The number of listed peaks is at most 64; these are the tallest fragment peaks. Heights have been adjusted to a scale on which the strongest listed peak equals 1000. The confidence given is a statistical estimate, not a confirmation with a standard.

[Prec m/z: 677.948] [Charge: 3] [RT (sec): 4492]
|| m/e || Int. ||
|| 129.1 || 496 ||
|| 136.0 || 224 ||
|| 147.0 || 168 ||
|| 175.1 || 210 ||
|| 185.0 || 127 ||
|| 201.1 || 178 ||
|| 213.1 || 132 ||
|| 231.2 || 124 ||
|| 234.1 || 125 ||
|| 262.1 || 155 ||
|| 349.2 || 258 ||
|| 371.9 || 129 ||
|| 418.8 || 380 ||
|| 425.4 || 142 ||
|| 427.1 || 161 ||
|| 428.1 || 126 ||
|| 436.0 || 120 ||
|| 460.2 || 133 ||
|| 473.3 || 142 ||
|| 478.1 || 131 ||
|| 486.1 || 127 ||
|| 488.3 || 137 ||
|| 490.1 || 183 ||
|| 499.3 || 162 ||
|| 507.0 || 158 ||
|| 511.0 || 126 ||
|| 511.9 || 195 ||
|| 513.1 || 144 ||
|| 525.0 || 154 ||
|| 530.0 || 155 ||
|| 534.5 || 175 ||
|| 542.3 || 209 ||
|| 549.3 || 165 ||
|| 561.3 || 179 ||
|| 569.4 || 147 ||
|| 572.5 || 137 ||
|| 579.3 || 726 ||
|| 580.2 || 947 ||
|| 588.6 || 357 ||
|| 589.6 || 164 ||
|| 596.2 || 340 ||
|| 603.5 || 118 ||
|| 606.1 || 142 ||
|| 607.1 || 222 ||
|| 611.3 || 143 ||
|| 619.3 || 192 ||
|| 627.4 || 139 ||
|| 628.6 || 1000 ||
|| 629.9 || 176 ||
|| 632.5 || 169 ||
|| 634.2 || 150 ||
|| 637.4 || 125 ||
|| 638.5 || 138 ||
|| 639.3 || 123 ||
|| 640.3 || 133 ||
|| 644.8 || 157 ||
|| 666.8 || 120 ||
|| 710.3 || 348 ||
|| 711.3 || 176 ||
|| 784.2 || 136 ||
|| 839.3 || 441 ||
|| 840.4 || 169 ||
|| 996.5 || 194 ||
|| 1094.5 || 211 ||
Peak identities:
129.1	y1-H2O
147.0	y1
175.1	y3(2+)
262.1	y2
349.2	y3
460.2	y4-H2O
478.1	y4
490.1	b8(2+)
579.3	y5
710.3	y6
711.3	y6 M+1
839.3	y7
840.4	y7 M+1
1094.5	b9
Putative IDs:
1) KEDINDS[+79.9663]PDVEMTESDK (prob. 0.99)
Molecular formula: C78H127N20O39PS | Theoretical neutral mass: 2030.8028 Da | Share of listed intensity explained: 28% | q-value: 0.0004 | Source protein: SAGA complex/NuA4 acetyltransferase complex subunit TRA1 (TRA1, P38811) | Order taken from the database: K1-P8

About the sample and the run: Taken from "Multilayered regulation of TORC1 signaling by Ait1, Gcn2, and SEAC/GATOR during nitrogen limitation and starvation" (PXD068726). The sample analysed here came from Saccharomyces cerevisiae. Digested with trypsin. The peptides were measured on Orbitrap Fusion Lumos. Fragments were measured at unit resolution, so match them within 0.5 m/z.